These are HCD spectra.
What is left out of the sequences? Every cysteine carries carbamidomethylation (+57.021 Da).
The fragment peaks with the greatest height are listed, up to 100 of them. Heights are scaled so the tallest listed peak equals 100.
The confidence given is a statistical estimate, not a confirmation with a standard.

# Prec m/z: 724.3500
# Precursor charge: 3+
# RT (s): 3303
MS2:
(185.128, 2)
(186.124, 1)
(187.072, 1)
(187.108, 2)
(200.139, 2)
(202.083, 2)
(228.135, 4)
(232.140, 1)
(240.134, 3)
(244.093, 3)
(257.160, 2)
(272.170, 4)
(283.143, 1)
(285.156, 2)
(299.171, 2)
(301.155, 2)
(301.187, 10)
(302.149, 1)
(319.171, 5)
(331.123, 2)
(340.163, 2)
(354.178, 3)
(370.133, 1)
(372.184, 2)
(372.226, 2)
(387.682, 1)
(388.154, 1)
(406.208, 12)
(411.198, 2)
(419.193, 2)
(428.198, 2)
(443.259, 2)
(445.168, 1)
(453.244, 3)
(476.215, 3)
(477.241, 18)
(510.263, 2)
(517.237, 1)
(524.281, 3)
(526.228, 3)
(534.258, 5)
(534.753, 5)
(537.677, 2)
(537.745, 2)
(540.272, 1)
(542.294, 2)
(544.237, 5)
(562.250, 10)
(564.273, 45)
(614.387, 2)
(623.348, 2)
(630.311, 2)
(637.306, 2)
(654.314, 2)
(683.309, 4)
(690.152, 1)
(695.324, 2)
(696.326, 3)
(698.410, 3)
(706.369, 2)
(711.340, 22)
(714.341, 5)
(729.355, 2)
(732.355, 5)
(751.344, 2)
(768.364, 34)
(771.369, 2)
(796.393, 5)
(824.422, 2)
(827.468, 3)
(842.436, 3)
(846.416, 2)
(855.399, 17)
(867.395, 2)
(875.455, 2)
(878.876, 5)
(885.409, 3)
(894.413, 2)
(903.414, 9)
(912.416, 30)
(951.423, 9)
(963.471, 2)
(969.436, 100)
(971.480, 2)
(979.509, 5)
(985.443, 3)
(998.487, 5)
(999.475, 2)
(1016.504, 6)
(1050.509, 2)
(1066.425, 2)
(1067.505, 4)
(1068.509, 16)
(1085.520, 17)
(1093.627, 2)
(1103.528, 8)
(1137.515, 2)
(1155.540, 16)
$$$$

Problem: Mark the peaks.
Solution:
187.108 → int(SV)
202.083 → int(SGG)
228.135 → int(GLG)
232.140 → y2
244.093 → b3-H2O
285.156 → int(GLGG)
302.149 → y3-NH3
319.171 → y3
331.123 → b4-H2O
406.208 → y4
419.193 → y9-H2O++
428.198 → y9++
445.168 → b6-H2O
476.215 → y11-H2O++
477.241 → y5
534.753 → y12++
544.237 → b7-H2O
562.250 → b7
564.273 → y6
654.314 → y15-H2O++
711.340 → y7
714.341 → b9-H2O
732.355 → b9
751.344 → y8-NH3
768.364 → y8
771.369 → b10-H2O
796.393 → y19-H2O++
846.416 → y20-NH3++
855.399 → y9
885.409 → b12-H2O
894.413 → y10-H2O
903.414 → b12
912.416 → y10
951.423 → y11-H2O
969.436 → y11
998.487 → b13-H2O
1016.504 → b13
1050.509 → y12-H2O
1068.509 → y12
1085.520 → b14-H2O
1103.528 → b14
1137.515 → y13-H2O
1155.540 → y13

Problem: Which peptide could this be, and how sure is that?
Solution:
#1 SSSSGGVGLGGGLSVGGSGFSASSGR, 99%